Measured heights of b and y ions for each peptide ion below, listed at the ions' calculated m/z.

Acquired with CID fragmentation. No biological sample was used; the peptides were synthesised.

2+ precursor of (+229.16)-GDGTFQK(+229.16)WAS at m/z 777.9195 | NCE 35
1268.647  300 (y9)
1192.673  200 (b7)
1153.620  3401 (y8)
1096.599  200 (y7)
995.551  500 (y6)
848.483  600 (y5)
835.415  900 (b6)
725.398  9999 (b9++)
720.424  2700 (y4)
707.356  1200 (b5)
689.880  7797 (b8++)
634.827  200 (y9++)
596.840  4799 (b7++)
560.288  700 (b4)
548.803  200 (y7++)
498.279  100 (y6++)
459.240  500 (b3)
402.219  3100 (b2)
287.192  300 (b1)

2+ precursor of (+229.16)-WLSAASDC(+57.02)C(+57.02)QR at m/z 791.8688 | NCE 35
1408.619  900 (b10)
1280.560  200 (b9)
1167.488  4199 (y10)
1120.529  700 (b8)
1054.404  4899 (y9)
967.372  1899 (y8)
960.499  8197 (b7)
896.335  1600 (y7)
845.472  1000 (b6)
825.298  1400 (y6)
758.440  2400 (b5)
738.266  900 (y5)
687.403  1999 (b4)
623.239  9999 (y4)
616.366  2099 (b3)
529.334  2199 (b2)
527.706  200 (y9++)
463.208  200 (y3)
448.671  200 (y7++)
416.250  3401 (b1)
303.178  200 (y2)

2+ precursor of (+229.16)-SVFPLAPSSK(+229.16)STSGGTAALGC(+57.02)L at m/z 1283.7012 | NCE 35
1963.090  200 (b16)
1907.010  300 (y18)
1862.042  200 (b15)
1805.021  300 (b14)
1793.927  2600 (y17)
1748.000  400 (b13)
1722.889  9999 (y16)
1660.967  400 (b12)
1625.837  400 (y15)
1559.920  400 (b11)
1538.805  800 (y14)
1472.888  900 (b10)
1451.773  600 (y13)
1218.154  2099 (b21++)
1138.139  2800 (b20++)
1125.604  100 (y21++)
1115.630  200 (b9)
1109.628  7201 (b19++)
1094.515  200 (y12)
1076.069  700 (y20++)
1053.086  9999 (b18++)
1028.598  600 (b8)
1017.567  4799 (b17++)
1007.483  100 (y11)
1002.535  900 (y19++)
982.049  2600 (b16++)
941.566  200 (b7)
931.525  600 (b15++)
906.435  200 (y10)
903.014  300 (b14++)
897.467  200 (y17++)
874.503  800 (b13++)
861.948  400 (y16++)
844.513  7299 (b6)
830.987  400 (b12++)
819.403  300 (y9)
780.464  400 (b11++)
773.476  4699 (b5)
705.360  200 (y7)
660.392  800 (b4)
604.312  100 (y6)
563.339  6000 (b3)
533.275  200 (y5)
462.238  100 (y4)
416.271  1999 (b2)

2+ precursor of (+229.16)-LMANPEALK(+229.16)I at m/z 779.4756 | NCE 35
1215.697  1200 (y9)
1084.656  1600 (y8)
1069.591  800 (b8)
1013.619  1700 (y7)
956.507  1000 (b7)
899.576  6201 (y6)
885.470  1400 (b6)
802.524  500 (y5)
756.428  400 (b5)
713.928  9999 (b9++)
673.481  2800 (y4)
659.375  7499 (b4)
608.352  100 (y9++)
602.444  1400 (y3)
545.332  3200 (b3)
542.832  300 (y8++)
507.313  200 (y7++)
489.360  2600 (y2)
474.295  3501 (b2)
450.292  100 (y6++)
401.765  200 (y5++)
343.254  3701 (b1)

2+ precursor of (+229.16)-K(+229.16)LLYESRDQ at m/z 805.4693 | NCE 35
1192.734  200 (b6)
1105.702  2600 (b5)
1023.511  900 (y8)
976.660  700 (b4)
910.427  400 (y7)
813.596  600 (b3)
732.435  9999 (b8++)
700.512  900 (b2)
674.921  1800 (b7++)
634.279  500 (y5)
596.871  300 (b6++)
587.428  1100 (b1)
553.355  600 (b5++)
505.237  2300 (y4)
488.833  200 (b4++)

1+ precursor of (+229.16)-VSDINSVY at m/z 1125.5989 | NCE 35
944.525  9999 (b7)
845.457  7201 (b6)
758.425  4199 (b5)
644.382  2700 (b4)
531.298  6801 (b3)
416.271  500 (b2)
329.239  400 (b1)

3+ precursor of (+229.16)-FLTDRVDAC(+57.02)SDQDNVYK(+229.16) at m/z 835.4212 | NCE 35
1752.806  200 (b13)
1642.758  100 (y12)
1509.720  400 (b11)
1428.663  2199 (y10)
1357.625  200 (y9)
1307.661  100 (b9)
1197.595  500 (y8)
1147.631  300 (b8)
1110.563  400 (y7)
1076.594  900 (b7)
1064.513  1800 (y16++)
1007.971  300 (y15++)
995.536  4499 (y6)
983.462  3200 (b15++)
961.567  400 (b6)
957.447  400 (y14++)
933.928  3601 (b14++)
899.933  5000 (y13++)
876.907  9901 (b13++)
867.477  1400 (y5)
862.498  200 (b5)
821.883  400 (y12++)
819.393  1000 (b12++)
772.348  200 (y11++)
755.364  9999 (b11++)
752.450  6401 (y4)
714.835  200 (y10++)
706.397  4899 (b4)
697.850  400 (b10++)
654.334  800 (b9++)
638.407  1400 (y3)
591.370  500 (b3)
574.319  600 (b8++)
539.339  8798 (y2)
538.801  6098 (b7++)
498.272  100 (y6++)
490.323  1200 (b2)
481.287  300 (b6++)
431.753  900 (b5++)
377.239  1100 (b1)
376.276  1800 (y1)

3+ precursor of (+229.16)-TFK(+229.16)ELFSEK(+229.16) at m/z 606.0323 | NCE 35
1077.671  200 (b5)
981.545  400 (y6)
964.587  300 (b4)
852.503  1700 (y5)
835.544  200 (b3)
743.440  2900 (y8++)
739.419  3899 (y4)
720.911  2500 (b8++)
669.905  1100 (y7++)
656.389  1600 (b7++)
612.873  1500 (b6++)
592.350  4799 (y3)
539.339  8598 (b5++)
505.318  1100 (y2)
491.276  100 (y6++)
482.797  9999 (b4++)
478.286  400 (b2)
418.276  1300 (b3++)
376.276  2199 (y1)
331.218  600 (b1)
188.642  100 (y1++)